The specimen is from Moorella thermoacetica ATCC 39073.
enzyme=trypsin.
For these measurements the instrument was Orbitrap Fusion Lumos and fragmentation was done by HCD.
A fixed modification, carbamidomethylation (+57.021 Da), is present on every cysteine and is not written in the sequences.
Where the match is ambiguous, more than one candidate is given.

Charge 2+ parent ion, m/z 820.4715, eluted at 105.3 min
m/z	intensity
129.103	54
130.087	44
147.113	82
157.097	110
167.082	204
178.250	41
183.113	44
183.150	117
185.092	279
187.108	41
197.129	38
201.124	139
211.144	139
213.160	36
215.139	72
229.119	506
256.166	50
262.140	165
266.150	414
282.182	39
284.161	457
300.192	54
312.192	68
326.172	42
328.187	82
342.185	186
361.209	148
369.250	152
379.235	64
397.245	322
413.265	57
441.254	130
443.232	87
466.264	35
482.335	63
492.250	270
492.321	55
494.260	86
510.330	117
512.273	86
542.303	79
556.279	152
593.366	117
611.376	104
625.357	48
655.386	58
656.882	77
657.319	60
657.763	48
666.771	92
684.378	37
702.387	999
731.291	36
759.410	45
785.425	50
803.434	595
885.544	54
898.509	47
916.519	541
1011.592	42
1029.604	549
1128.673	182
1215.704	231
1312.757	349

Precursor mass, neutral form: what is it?
1638.928 Da, calculated as (m/z − 1.00728) × 2.

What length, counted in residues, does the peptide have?
It contains 15 residues.

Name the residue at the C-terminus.
K, lysine.

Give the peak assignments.
y1 +K (147.113); y2 +D (262.140); y3 +V (361.209); y4 +M (492.250); y6 +PI (702.387); y7 +T (803.434); y8 +L (916.519); y9 +L (1029.604); y10 +V (1128.673); y11 +S (1215.704); y12 +P (1312.757); y12++ (656.882); b2 +ID (229.119); b3 +V (328.187); b5 +PS (512.273); y1-H2O (129.103); y1-NH3 (130.087); y6-H2O (684.378); y7-H2O (785.425); y8-H2O (898.509); y9-H2O (1011.592); b5-H2O (494.260); a2 (201.124); a3 (300.192); int. PS-CO (157.097); int. PS-H2O (167.082); int. PI-CO (183.150); int. PS (185.092); int. SV (187.108); int. VP (197.129); int. PI (211.144); int. VL (213.160); int. LT (215.139); int. VPS-H2O (266.150); int. VPS (284.161); int. LTP (312.192); int. PIM (342.185); int. PSVL (397.245); int. PIMV (441.254); int. TPIM (443.232); int. PSVLL (510.330); int. PIMVD (556.279); int. PSVLLT (611.376)

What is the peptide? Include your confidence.
IDVPSVLLTPIMVDK
Chance of being right: 99%